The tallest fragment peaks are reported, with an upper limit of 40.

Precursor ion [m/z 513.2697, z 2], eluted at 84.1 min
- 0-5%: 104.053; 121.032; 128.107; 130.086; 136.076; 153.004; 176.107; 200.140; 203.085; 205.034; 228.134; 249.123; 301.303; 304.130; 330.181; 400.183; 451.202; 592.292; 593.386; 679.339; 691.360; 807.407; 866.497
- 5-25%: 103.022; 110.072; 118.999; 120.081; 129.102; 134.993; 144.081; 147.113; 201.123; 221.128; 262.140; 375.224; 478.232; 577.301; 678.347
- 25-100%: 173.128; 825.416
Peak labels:
147.113: y1
262.140: y2
375.224: y3
478.232: y4
577.301: y5
678.347: y6
825.416: y7
201.123: b2
129.102: y1-H2O
130.086: y1-NH3
807.407: y7-H2O
330.181: b3-H2O
173.128: a2
203.085: int. VC
221.128: int. FT-CO
249.123: int. FT
304.130: int. TVC
451.202: int. FTVC
120.081: Imm-F
Putative peptide: SIFTVCLDK
Estimated probability: 0.99
PTMs: none
Explained intensity: 73%
Cleavages seen: 7 of 8
Source protein: Carnitine O-acetyltransferase (Crat, P47934)
Residues: 282-290
Organism: Mus musculus
Measured neutral mass: 1024.525 Da
Order taken from the database: S1-I2

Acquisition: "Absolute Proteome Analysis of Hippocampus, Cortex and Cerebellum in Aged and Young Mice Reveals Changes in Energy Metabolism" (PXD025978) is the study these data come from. In terms of species, the sample is from Mus musculus. Label-free total protein approach proteomics comparing young (1 month) and aged (22 month) mouse brains. Hippocampus, frontal cortex and cerebellum from five animals per age group were analysed to assess age-related changes in energy metabolism and neurotransmission proteins. Digestion protease: trypsin. Run on Q Exactive HF, fragmented with HCD.